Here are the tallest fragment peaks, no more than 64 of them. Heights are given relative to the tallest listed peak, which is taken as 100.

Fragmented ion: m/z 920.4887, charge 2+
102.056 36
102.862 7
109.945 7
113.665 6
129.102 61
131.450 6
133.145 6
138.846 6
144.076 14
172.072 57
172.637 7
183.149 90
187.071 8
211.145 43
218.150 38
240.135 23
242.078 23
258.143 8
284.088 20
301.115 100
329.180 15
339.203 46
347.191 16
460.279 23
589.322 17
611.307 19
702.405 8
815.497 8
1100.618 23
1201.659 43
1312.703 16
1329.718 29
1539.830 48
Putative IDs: {"NGEPIQTGDLLLEIEKA": "almost certain, 99%"}
Modifications: none; Elemental formula: C80H134N20O29; Theoretical neutral mass: 1838.9626 Da; Matched intensity: 77%; Protein match: Pyruvate carboxylase (pyc, Q9KWU4); Residues: 1132-1148; Species: Bacillus subtilis; Measured neutral mass: 1838.963 Da; Order not fixed by the main ion series: N1-G2, P4-I5, G8-L10, K16-A17
Peak annotations: immonium E (102.056), a2 (144.076), b2 (172.072), int PI-CO (183.149), int GE (187.071), int PI (211.145), y2 (218.150), int EK-H2O (240.135), int EK (258.143), b3-NH3 (284.088), b3 (301.115), y3-H2O (329.180), int PIQ (339.203), y3 (347.191), y4 (460.279), y5 (589.322), y6 (702.405), y7 (815.497), y10 (1100.618), y11 (1201.659), y12-NH3 (1312.703), y12 (1329.718)

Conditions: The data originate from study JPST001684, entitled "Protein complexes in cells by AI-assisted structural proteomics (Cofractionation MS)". The sample is from Bacillus subtilis subsp. subtilis str. 168. The digestion used trypsin. Instrument: Q Exactive.